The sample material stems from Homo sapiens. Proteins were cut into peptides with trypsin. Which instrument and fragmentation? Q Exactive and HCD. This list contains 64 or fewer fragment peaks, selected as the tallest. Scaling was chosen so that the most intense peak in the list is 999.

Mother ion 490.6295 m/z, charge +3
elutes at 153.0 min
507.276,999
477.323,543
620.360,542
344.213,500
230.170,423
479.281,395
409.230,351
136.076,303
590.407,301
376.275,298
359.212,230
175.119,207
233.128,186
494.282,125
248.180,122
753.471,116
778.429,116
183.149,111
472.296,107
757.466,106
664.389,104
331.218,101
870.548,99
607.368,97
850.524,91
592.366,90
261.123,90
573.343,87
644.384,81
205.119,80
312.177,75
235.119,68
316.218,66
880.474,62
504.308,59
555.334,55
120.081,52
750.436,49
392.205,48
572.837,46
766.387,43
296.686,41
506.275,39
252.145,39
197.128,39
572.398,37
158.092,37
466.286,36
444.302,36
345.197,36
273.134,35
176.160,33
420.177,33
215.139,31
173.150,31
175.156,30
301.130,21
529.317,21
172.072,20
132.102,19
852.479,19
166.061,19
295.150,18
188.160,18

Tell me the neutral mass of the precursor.
1468.867 Da = 3 × (m/z − 1.00728).

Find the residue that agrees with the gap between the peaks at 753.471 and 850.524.
The residue mass of proline (P) is 97.053, which matches the gap of 97.053.

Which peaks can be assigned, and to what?
y1 (376.275), y2 (477.323), y3 (590.407), y4 (753.471), y5 (850.524), b1 (344.213), b2 (507.276), b3 (620.360), b5 (880.474), y3-18 (572.398), a1 (316.218), a2 (479.281), a3 (592.366), a5 (852.479), LT-18 internal (197.128), LT internal (215.139), PY-28 internal (233.128), PY internal (261.123), Imm-Y (136.076), cleaved tag (230.170)

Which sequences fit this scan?
[+229.1629]-NYIPYLTK[+229.1629]
ID confidence: very high
Other candidates: none close

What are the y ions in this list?
y1, y2, y3, y4 and y5.

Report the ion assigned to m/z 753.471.
The peak at m/z 753.471 is the ion y4, which here means the last 4 residues (YLTK), charge 1+.

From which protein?
Sterile alpha motif domain-containing protein 9 (SAMD9, Q5K651), residues 1252 to 1259.

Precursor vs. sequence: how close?
The m/z calculates to 490.6305, so the error is -2.0 ppm.